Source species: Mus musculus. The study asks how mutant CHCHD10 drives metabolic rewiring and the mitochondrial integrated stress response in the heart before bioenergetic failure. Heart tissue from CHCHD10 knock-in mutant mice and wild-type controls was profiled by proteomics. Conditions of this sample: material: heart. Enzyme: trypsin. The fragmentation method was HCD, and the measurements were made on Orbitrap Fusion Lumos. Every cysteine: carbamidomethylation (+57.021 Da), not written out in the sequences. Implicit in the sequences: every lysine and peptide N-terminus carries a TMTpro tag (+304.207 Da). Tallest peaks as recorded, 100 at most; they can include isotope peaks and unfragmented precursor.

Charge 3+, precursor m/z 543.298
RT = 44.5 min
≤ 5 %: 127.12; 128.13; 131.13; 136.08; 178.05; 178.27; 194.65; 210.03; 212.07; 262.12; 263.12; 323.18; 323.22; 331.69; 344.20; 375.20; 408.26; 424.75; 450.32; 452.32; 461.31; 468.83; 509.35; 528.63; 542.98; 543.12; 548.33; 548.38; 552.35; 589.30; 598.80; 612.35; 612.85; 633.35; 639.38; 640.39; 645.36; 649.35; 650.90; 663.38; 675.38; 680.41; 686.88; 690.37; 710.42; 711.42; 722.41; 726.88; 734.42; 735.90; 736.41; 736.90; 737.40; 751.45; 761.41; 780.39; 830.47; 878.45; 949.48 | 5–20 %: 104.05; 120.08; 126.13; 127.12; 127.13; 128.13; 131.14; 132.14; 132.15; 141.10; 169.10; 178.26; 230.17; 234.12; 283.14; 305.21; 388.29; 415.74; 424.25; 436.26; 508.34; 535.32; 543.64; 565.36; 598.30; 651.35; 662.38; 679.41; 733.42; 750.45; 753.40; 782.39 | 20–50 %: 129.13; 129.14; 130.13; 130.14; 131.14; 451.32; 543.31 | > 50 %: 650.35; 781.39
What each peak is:
Imm-M 104.05
reporter ion 126.13
reporter ion 127.12
reporter ion 127.12
reporter ion 127.13
reporter ion 128.13
reporter ion 128.13
reporter ion 129.13
reporter ion 129.14
reporter ion 130.13
reporter ion 130.14
reporter ion 131.13
reporter ion 131.14
reporter ion 131.14
reporter ion 132.14
reporter ion 132.15
internal-PA-CO 141.10
internal-PA 169.10
internal-PAN 283.14
intact tag 305.21
y3-NH3^2 331.69
a1 408.26
y5-NH3^2 415.74
y5^2 424.25
y5^2 M+1 424.75
b1 436.26
y1 451.32
y1 M+1 452.32
b2 535.32
y2-NH3 548.33
y2 565.36
b3 650.35
b3 M+1 651.35
y3-NH3 662.38
y3-NH3 M+1 663.38
y3 679.41
y3 M+1 680.41
y4-NH3 733.42
y4-NH3 M+1 734.42
y4 750.45
y4 M+1 751.45
a4 753.40
b4 781.39
b4 M+1 782.39
y5-NH3 830.47
b5 878.45
b6 949.48
Candidate: MVDMPANNK
How sure: 99%
Also possible: none found
Modifications: only the fixed ones | Elemental formula: C57[13C]14H120N14[15N]4O20S2 | Share of listed intensity explained: 73% | Bond coverage: 8 of 8 | Protein's organism: Mus musculus | Stretches of unproven order: none